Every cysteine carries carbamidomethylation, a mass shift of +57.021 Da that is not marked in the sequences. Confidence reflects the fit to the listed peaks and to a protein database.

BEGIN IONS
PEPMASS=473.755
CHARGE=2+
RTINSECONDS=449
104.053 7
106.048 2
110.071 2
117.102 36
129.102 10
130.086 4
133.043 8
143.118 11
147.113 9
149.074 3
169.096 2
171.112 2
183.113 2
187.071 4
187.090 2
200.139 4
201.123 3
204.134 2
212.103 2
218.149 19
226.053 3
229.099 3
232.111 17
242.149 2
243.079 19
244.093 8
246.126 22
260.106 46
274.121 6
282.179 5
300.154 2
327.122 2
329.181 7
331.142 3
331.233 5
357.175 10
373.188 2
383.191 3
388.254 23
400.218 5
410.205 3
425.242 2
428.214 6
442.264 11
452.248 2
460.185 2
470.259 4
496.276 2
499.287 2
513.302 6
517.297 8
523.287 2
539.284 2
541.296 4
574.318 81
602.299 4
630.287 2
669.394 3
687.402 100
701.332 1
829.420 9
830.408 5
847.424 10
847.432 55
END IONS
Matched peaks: y1 at 147.113; y2 at 218.149; y3 at 331.233; y4 at 388.254; y5 at 517.297; y6 at 574.318; y7 at 687.402; y8 at 847.432; b2 at 260.106; b3 at 373.188; y1-H2O at 129.102; y1-NH3 at 130.086; y2-H2O at 200.139; y2-NH3 at 201.123; y5-H2O at 499.287; y7-H2O at 669.394; y8-H2O at 829.420; y8-NH3 at 830.408; a2 at 232.111; internal LG-CO at 143.118; internal LG at 171.112; internal GE at 187.071; internal GLA at 242.149; internal GEG at 244.093; internal CL-CO at 246.126; internal CL at 274.121; internal LGE at 300.154; internal CLG at 331.142; internal LGEG at 357.175; internal CLGE at 460.185; immonium C(cam) at 133.043
Likeliest peptide: VCLGEGLAK, almost certain
Modified residues: only the fixed ones | Chemical formula: C40H71N11O13S | Theoretical neutral mass: 945.4954 Da | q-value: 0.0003 | Residues whose order the peaks leave open: none

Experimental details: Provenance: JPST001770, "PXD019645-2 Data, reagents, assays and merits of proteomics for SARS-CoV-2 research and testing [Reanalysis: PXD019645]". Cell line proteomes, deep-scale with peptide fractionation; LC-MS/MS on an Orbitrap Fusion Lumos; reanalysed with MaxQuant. Digestion of the proteins employed trypsin. What were the spectra measured on? Orbitrap Fusion Lumos.